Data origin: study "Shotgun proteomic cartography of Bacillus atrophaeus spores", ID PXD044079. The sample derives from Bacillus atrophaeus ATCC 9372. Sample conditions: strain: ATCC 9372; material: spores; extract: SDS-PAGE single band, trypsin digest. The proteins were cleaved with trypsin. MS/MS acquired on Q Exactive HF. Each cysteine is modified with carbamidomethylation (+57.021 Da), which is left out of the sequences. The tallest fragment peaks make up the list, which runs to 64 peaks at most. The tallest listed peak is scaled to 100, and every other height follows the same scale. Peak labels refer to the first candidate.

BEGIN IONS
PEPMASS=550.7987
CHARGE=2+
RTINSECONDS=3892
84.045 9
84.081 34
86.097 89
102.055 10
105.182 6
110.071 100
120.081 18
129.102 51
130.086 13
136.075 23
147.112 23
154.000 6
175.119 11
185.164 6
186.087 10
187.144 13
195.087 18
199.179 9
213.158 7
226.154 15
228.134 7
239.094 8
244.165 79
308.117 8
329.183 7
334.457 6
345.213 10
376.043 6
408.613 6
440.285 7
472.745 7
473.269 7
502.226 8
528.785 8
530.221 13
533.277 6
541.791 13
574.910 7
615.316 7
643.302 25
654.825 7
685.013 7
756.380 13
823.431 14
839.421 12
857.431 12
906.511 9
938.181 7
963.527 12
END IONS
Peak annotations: 147.112 y1 +K; 244.165 y2 +P; 345.213 y3 +T; 906.511 y8; 963.527 y9 +G; 195.087 b2 +HG; 530.221 b5 +MGF; 643.302 b6 +I; 756.380 b7 +L; 857.431 b8 +T; 129.102 y1-H2O; 130.086 y1-NH3; 226.154 y2-H2O; 440.285 y4-H2O; 473.269 y9-H2O^2; 308.117 b3-H2O; 839.421 b8-H2O; 502.226 a5; 541.791 precursor-H2O^2; 84.081 Imm-K-NH3; 86.097 Imm-L/I; 110.071 Imm-H; 120.081 Imm-F
Rank 1: HGMGFILTPK [0.99]
Modifications: none; Monoisotopic mass: 1099.5848 Da; Matched intensity: 73%; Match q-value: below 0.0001; Taxon: Bacillus atrophaeus; Observed mass: 1099.583 Da; Residues whose order the peaks leave open: M3-F5